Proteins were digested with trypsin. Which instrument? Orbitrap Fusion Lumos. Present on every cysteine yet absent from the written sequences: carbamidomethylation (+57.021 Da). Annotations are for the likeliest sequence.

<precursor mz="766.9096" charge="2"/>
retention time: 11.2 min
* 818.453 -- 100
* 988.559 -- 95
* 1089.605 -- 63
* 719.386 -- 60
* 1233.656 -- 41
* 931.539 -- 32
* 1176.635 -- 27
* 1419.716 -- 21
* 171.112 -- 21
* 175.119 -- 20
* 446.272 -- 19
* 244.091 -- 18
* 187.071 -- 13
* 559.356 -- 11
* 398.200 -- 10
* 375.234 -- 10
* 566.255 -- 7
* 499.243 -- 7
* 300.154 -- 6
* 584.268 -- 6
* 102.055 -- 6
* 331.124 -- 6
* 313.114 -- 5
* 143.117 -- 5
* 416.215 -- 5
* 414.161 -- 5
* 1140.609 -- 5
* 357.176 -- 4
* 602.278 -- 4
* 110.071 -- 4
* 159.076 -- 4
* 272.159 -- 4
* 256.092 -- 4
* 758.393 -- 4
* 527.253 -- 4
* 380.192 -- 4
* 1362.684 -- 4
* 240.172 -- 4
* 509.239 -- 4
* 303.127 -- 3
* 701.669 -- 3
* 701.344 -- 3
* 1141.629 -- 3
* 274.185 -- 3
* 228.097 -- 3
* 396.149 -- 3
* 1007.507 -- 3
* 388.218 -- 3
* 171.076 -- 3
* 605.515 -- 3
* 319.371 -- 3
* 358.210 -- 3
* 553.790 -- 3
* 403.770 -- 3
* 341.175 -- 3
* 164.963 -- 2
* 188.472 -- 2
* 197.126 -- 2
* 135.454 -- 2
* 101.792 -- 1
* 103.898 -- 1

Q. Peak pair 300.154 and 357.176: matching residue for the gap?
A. Observed difference: 57.022. Matching residue: glycine (G). Residue mass: 57.021.

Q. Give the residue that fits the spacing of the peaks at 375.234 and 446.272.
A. Taking the difference yields 71.038, in agreement with alanine (A), residue mass 71.037.

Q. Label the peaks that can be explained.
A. 102.055 -> immonium E, 143.117 -> a2, 159.076 -> internal-TG, 171.112 -> b2, 175.119 -> y1, 187.071 -> internal-GE, 244.091 -> internal-GEG, 272.159 -> a3, 274.185 -> y2, 300.154 -> b3, 303.127 -> internal-GSTG, 331.124 -> internal-GEGS, 357.176 -> b4, 358.210 -> y3-NH3, 375.234 -> y3, 446.272 -> y4, 559.356 -> y5, 584.268 -> b7-H2O, 602.278 -> b7, 719.386 -> y6, 758.393 -> p-NH3(2+), 818.453 -> y7, 931.539 -> y8, 988.559 -> y9, 1089.605 -> y10, 1176.635 -> y11, 1233.656 -> y12, 1419.716 -> y14

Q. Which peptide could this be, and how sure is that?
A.
- IGEGSTGIVCIATVR, probability 0.99

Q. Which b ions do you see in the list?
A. b2, b3, b4 and b7.